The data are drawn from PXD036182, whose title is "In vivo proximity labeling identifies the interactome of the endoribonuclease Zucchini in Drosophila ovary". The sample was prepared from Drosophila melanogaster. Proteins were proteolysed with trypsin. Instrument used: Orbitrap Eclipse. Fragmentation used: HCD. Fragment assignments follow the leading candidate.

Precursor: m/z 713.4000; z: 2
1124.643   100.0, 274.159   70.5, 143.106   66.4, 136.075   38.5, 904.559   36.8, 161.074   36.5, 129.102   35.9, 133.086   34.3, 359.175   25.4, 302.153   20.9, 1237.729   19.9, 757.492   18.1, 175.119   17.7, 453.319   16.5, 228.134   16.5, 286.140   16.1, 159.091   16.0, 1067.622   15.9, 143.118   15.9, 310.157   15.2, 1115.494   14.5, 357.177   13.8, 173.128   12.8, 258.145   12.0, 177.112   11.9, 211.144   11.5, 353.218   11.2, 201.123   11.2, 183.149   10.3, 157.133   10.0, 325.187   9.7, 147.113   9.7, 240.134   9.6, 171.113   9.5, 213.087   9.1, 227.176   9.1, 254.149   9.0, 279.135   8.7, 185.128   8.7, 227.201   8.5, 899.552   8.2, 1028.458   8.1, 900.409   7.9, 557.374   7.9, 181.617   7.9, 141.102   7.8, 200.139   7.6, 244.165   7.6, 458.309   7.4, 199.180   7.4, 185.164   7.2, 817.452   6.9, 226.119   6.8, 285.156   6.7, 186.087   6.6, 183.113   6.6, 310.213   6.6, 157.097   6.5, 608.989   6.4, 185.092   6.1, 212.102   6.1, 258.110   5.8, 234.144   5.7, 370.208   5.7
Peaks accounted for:
  175.119 y1 +R
  458.309 y4 +GLL
  557.374 y5 +V
  757.492 y7 +SL
  904.559 y8 +F
  1067.622 y9 +Y
  1124.643 y10 +G
  1237.729 y11 +L
  302.153 b2 +[+57.0215]-ML
  359.175 b3 +G
  161.074 a1
  274.159 a2
  129.102 int VG-CO
  143.118 int LG-CO
  157.097 int VG
  171.113 int LG
  173.128 int SL-CO
  183.113 int SL-H2O
  199.180 int LL-CO
  201.123 int SL
  227.176 int LL
  136.075 immonium Y
Peptide call: [+57.0215]-MLGYFSLVGLLR
Conf.: moderate, 75%
Other possibilities: M[+57.0215]LGYFSLVGLLR, very weak, 10%
Localization is not certain.
Species: Drosophila melanogaster; Precursor neutral mass: 1424.785 Da